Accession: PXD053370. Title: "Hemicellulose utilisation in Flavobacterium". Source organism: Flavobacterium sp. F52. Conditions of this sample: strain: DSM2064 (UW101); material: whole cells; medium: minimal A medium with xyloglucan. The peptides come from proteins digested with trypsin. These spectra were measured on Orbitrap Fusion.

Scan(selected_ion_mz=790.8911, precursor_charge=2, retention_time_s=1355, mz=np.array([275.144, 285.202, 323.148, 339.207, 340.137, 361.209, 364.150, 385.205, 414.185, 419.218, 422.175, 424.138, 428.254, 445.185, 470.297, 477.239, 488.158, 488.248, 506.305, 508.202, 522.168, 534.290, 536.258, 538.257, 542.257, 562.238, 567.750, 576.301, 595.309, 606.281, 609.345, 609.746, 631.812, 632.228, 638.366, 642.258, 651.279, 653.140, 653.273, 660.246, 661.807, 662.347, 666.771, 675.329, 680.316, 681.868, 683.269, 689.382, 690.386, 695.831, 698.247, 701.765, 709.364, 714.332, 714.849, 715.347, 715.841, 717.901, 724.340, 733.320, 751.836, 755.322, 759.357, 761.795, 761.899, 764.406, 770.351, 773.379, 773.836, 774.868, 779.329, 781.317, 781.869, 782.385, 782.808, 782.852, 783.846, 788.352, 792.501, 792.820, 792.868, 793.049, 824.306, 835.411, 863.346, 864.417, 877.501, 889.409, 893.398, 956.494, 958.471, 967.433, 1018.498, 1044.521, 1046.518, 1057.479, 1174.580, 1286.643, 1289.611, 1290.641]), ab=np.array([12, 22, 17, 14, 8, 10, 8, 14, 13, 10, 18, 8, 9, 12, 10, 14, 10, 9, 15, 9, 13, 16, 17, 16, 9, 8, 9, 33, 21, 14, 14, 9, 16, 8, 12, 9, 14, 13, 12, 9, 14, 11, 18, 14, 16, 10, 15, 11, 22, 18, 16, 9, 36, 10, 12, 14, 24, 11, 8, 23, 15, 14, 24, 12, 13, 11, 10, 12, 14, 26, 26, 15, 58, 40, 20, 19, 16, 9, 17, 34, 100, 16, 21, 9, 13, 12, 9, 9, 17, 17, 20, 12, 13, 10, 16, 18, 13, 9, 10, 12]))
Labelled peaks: [(361.209, "y(3) +VDK"), (576.301, "y(5) +SQ"), (689.382, "y(6) +I"), (1046.518, "y(9) +DEI"), (1289.611, "y(11) +NE"), (709.364, "y(12)²⁺ +K"), (779.329, "b(6)"), (275.144, "b(2)-NH3"), (538.257, "b(9)-NH3²⁺"), (782.385, "prec-NH3²⁺")]
Assignment: YKNEDEIISQVDK (confidence 0.90)
Modified residues: none | Error: -3.4 ppm | Intensity explained: 13% | Bonds covered: 7 of 12 | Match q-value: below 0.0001